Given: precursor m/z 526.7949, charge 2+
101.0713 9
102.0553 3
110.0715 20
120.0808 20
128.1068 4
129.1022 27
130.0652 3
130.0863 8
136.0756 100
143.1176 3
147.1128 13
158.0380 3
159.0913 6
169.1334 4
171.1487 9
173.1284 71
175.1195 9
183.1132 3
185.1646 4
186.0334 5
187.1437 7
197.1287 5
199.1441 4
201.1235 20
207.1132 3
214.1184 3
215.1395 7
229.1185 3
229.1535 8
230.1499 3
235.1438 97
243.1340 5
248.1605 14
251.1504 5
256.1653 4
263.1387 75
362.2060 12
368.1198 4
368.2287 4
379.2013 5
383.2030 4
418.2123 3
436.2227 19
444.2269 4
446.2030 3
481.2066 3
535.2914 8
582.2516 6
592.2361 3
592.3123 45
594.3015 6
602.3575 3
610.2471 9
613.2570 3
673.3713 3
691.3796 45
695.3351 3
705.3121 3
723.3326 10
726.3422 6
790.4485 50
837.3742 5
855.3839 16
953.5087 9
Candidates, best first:
1. VYVVGVGMTK | 0.99
Error: +1.6 ppm
Share of listed intensity explained: 63%
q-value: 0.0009
Precursor neutral mass: 1051.575 Da
Stretches of unproven order: none
Fragment matches: 129.1022 -> y1-18, 130.0863 -> y1-17, 136.0756 -> immonium Y, 147.1128 -> y1, 171.1487 -> VV-28 internal, 199.1441 -> VV internal, 214.1184 -> GVG internal, 230.1499 -> y2-18, 235.1438 -> a2, 248.1605 -> y2, 256.1653 -> VVG internal, 263.1387 -> b2, 362.2060 -> b3, 379.2013 -> y3, 418.2123 -> y4-18, 436.2227 -> y4, 535.2914 -> y5, 592.3123 -> y6, 673.3713 -> y7-18, 691.3796 -> y7, 790.4485 -> y8, 953.5087 -> y9

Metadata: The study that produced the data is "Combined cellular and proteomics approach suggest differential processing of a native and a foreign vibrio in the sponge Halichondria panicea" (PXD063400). Experimental condition: organism: Halichondria panicea; material: dissociated sponge cells. The peptides result from digestion with trypsin. Fragmentation: HCD; instrument: Q Exactive Plus.